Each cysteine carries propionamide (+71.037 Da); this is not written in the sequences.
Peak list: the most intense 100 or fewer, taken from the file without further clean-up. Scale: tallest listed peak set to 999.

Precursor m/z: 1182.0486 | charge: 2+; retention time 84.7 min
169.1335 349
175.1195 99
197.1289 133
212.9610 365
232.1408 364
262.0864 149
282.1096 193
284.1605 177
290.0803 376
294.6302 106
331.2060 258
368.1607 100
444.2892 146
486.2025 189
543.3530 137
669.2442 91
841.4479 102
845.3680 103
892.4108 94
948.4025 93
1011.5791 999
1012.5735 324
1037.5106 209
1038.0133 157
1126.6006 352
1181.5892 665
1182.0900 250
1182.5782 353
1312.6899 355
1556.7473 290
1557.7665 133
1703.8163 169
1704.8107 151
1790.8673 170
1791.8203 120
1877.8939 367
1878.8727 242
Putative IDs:
- DCPVSSFN[Deamidated]EWDPLEEVIVGR 0.95
Monoisotopic mass: 2362.0787 Da
Error: +1.7 ppm
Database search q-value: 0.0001
From protein: Glycine amidinotransferase, mitochondrial (GATM, Q2HJ74)
Location: 63-82
Neutral mass: 2362.083 Da
Fragment ions: y_9 1011.5791; b_2 290.0803; y_16 1877.8939; y_2 232.1408; y_11 1312.6899; y_10 1126.6006; internal PV-CO 169.1335; y_9 iso1 1012.5735; y_13 1556.7473; y_3 331.2060; y_18++ 1037.5106; b_4 486.2025; internal PVS 284.1605; y_15 1790.8673; y_14 1703.8163; y_18++ iso1 1038.0133; y_14 iso1 1704.8107; a_2 262.0864; y_4 444.2892; y_5 543.3530; internal PV 197.1289; y_1 175.1195

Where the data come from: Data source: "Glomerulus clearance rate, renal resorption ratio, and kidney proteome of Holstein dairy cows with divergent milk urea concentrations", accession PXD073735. The sample analysed here came from Bos taurus. Sample details: strain: German Holstein; material: kidney cortex and medulla; medium: total mixed ration, 15% crude protein. Enzymatic digestion was performed using trypsin. Acquired on Q Exactive HF.